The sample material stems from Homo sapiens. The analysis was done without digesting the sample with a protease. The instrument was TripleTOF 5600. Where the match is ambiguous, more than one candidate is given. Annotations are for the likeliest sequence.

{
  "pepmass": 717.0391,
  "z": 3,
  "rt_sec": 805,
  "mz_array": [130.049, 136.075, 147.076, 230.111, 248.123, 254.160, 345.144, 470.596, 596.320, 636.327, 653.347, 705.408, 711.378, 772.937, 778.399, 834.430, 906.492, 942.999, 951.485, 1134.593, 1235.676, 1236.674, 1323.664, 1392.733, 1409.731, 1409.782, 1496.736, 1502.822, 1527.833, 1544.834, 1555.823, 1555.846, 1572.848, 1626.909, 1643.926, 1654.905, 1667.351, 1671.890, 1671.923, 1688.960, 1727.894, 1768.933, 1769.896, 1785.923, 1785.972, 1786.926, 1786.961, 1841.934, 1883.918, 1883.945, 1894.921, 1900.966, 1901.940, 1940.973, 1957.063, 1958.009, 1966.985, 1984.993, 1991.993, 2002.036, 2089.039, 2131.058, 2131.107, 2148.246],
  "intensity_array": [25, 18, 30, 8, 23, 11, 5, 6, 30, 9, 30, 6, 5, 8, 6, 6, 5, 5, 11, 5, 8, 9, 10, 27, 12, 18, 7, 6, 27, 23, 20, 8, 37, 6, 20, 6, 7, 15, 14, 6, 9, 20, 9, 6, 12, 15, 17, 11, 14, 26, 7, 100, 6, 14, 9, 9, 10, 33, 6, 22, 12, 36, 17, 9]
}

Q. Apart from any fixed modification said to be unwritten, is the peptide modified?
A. No, there is none to report.

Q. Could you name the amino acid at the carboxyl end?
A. Residue: glutamine (Q).

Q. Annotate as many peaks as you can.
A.
147.08: y1
248.12: y2
1496.74: y13
254.16: b2
653.35: b6
906.49: b8
1409.78: b13
1572.85: b14
1671.92: b15
1786.93: b16
1901.94: b17
951.49: b17^2+
130.05: y1-NH3
230.11: y2-H2O
345.14: y3-H2O
636.33: b6-NH3
1235.68: b11-H2O
1236.67: b11-NH3
1392.73: b13-NH3
1555.82: b14-NH3
778.40: b14-NH3^2+
1654.91: b15-NH3
1768.93: b16-H2O
1769.90: b16-NH3
1883.95: b17-H2O
1984.99: b18-H2O
1544.83: a14
1643.93: a15
136.08: Y immonium

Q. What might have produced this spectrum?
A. RPGRGEPRFISVGYVDDTQ, probability 99%

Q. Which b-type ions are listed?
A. b2, b6, b8, b13, b14, b15, b16 and b17.

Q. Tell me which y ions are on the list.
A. y1, y2 and y13.

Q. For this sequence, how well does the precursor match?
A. The deviation from the calculated m/z of 717.0310 is +11.3 ppm.